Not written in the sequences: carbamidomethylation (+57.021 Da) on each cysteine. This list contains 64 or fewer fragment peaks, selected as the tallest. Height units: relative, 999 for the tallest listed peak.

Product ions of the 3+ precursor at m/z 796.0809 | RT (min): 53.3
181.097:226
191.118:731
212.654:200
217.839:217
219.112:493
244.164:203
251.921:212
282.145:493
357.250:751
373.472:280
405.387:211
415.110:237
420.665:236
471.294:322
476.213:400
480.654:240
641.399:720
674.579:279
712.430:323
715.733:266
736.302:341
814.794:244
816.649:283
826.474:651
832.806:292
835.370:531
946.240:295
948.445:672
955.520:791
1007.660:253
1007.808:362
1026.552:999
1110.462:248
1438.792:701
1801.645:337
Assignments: 357.250 = y3 +PIK | 471.294 = y4 +N | 641.399 = y6 +GL | 712.430 = y7 +A | 826.474 = y8 +N | 955.520 = y9 +E | 1026.552 = y10 +A | 1438.792 = y14 | 219.112 = b2 +AF | 476.213 = b5 +ADA | 736.302 = b7 +ME | 835.370 = b8 +V | 948.445 = b9 +I | 191.118 = a2
Best hit: AFADAMEVIPTTLAENAGLNPIK 0.99
Modifications: none
Error: -1.7 ppm
Cleavages seen: 12 of 22
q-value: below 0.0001
Protein match: T-complex protein 1 subunit delta (CTHT_0054460, G0SBR0)
Location: 470-492
Organism: Chaetomium thermophilum
Residues whose order the peaks leave open: A1-F2, A3-A5, M6-E7, P10-L13, G18-L19, P21-K23

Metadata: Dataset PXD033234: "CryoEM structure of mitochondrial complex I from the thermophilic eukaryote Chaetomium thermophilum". The sample was obtained from Thermochaetoides thermophila. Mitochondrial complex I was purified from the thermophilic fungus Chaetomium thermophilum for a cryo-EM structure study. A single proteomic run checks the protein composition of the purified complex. Recorded for this sample: material: purified mitochondrial complex I. Proteolysis: trypsin. Instrument: Orbitrap Fusion Lumos, HCD.